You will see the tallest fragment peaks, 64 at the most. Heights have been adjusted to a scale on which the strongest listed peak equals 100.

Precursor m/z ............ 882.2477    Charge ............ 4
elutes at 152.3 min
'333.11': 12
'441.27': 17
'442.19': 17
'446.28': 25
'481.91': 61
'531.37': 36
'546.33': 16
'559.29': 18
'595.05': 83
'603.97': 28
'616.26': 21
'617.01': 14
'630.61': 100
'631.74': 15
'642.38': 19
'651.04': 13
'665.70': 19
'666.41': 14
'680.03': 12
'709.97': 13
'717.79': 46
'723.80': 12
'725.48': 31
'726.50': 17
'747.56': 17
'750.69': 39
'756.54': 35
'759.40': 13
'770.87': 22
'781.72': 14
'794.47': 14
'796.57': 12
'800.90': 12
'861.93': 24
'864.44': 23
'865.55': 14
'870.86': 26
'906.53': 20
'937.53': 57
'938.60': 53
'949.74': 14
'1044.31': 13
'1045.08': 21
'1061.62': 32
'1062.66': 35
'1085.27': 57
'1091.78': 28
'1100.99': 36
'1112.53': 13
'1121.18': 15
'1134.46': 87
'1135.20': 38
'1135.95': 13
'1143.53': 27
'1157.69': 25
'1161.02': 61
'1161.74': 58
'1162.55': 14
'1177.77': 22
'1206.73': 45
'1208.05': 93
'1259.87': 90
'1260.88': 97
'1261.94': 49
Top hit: [TMT6plex]-VIAPDPDPTAPPAAAAAAAAQAVPAPIPAAPVSIAR
Probability: 0.90
Mods: a TMT 6/10/11-plex tag on the N-terminus
Molecular formula: C157[13C]4H262N41[15N]O46
Theoretical neutral mass: 3524.9558 Da
Matched intensity: 31%
Cleavages seen: 11 of 35
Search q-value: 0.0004
Precursor neutral mass: 3524.962 Da
Order not fixed by the main ion series: V1-D5, P6-D7, P8-A10, P12-A19, A20-A22, P24-A25, P26-I27, P28-A30, P31-V32, S33-R36
Ion assignments: y13++ at 630.61; y13 at 1259.87; b23++ at 1134.46; y26++ at 1161.02; b7 at 937.53; b10 at 1206.73; b5 at 725.48; y11 at 1091.78; y4 at 446.28; y6 at 642.38; y9++ at 441.27; b5 iso1 at 726.50; y11++ at 546.33; b19++ at 949.74; y25++ at 1112.53; y14++ at 680.03

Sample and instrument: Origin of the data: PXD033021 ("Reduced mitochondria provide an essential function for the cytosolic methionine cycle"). Species sampled: Paratrimastix pyriformis. Experimental condition: material: cells; tmt channels: differential centrifugation subcellular fractions (LOPIT). Peptides were produced with trypsin as the protease. Acquisition: CID on Orbitrap Fusion. MS2 resolution: low (0.5 m/z tolerance).